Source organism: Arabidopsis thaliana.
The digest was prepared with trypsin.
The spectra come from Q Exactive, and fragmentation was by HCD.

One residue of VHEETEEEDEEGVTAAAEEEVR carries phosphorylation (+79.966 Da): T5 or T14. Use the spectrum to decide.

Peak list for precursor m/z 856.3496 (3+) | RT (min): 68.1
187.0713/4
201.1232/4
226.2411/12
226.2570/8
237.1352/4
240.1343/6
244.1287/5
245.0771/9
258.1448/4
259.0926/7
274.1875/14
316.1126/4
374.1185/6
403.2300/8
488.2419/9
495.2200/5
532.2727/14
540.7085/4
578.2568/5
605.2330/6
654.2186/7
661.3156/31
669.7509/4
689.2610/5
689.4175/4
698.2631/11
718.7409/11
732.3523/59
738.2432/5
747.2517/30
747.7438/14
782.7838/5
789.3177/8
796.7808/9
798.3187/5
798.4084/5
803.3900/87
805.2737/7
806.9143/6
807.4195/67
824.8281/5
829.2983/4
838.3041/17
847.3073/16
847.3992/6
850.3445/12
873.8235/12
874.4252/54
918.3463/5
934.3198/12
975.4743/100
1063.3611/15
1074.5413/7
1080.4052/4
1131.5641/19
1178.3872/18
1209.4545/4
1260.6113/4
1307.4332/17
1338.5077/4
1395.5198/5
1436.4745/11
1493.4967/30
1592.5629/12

site: T5 | peptide: VHEET(+79.97)EEEDEEGVTAAAEEEVR. The evidence from b12^2+ at 747.2517, y9 at 975.4743 and b12 at 1493.4967 fits T5 and not T14.

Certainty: confident, 99%
Labelled peaks: 274.19 y2, 403.23 y3, 532.27 y4, 661.32 y5, 732.35 y6, 803.39 y7, 874.43 y8, 975.47 y9, 488.24 y9^2+, 1074.54 y10, 1131.56 y11, 1260.61 y12, 237.14 b2, 495.22 b4, 805.27 b6, 934.32 b7, 1063.36 b8, 1178.39 b9, 1307.43 b10, 654.22 b10^2+, 1436.47 b11, 718.74 b11^2+, 1493.50 b12, 747.25 b12^2+, 1592.56 b13, 796.78 b13^2+, 847.31 b14^2+, 918.35 b16^2+, 578.26 b5-H3PO4, 1080.41 b9-H3PO4, 540.71 b9-H3PO4^2+, 1209.45 b10-H3PO4, 605.23 b10-H3PO4^2+, 1338.51 b11-H3PO4, 669.75 b11-H3PO4^2+, 1395.52 b12-H3PO4, 698.26 b12-H3PO4^2+, 738.24 b12-H2O^2+, 798.32 b14-H3PO4^2+, 838.30 b14-H2O^2+, 873.82 b15-H2O^2+, 850.34 precursor-H2O^3+, 187.07 internal EG, 201.12 internal VT, 240.13 internal GVT-H2O, 244.13 internal TAA, 245.08 internal ED, 258.14 internal GVT, 259.09 internal EE, 316.11 internal EEG, 374.12 internal EED